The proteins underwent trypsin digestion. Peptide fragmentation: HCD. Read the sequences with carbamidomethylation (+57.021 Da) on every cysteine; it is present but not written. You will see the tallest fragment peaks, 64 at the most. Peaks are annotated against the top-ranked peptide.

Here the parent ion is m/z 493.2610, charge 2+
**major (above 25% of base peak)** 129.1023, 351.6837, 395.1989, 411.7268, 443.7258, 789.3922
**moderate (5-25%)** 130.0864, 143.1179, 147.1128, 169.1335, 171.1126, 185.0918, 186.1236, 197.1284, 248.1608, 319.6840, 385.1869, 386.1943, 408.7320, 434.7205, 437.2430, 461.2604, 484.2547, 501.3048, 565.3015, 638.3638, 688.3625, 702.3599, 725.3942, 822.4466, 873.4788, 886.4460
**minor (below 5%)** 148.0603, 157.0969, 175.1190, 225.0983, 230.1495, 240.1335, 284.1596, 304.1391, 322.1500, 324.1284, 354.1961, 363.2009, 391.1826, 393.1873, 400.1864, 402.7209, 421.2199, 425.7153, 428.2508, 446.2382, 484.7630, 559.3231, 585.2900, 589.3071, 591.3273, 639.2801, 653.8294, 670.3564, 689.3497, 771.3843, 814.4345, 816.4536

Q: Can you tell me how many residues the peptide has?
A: A total of 9 residues.

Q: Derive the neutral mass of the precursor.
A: 984.507 Da, found by subtracting 1.00728 from the m/z and multiplying the difference by 2.

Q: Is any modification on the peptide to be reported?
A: The answer is yes: oxidation on M7.

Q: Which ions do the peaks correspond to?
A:
y1+ +K	147.1128
y2+ +T	248.1608
y3+ +M[Oxidation]	395.1989
y5+ +AV	565.3015
y6+ +H	702.3599
y6++	351.6837
y7+ +S	789.3922
y8+ +P	886.4460
y8++	443.7258
b2+ +VP	197.1284
b3+ +S	284.1596
b4+ +H	421.2199
b6+ +AV	591.3273
y1-H2O+	129.1023
y1-NH3+	130.0864
y2-H2O+	230.1495
y5-CH4SO+	501.3048
y6-CH4SO+	638.3638
y6-CH4SO++	319.6840
y7-CH4SO+	725.3942
y7-H2O+	771.3843
y7-H2O++	386.1943
y8-CH4SO+	822.4466
y8-CH4SO++	411.7268
y8-H2O++	434.7205
a2+	169.1335
p-CH4SO++	461.2604
p-H2O++	484.2547
int(PS-CO)	157.0969
int(PS)	185.0918
int(SH)	225.0983
int(PSH-H2O)	304.1391
int(PSH)	322.1500
int(PSHA)	393.1873

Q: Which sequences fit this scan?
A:
1. VPSHAVM[Oxidation]TK, 99%
Likely co-fragmented peptide: IGKELNQGK/2 at m/z 493.79, with b2+ 171.1126, b4+ 428.2508, y4+ 446.2382, y5+ 559.3231, y6+ 688.3625, y7+ 816.4536, y8+ 873.4788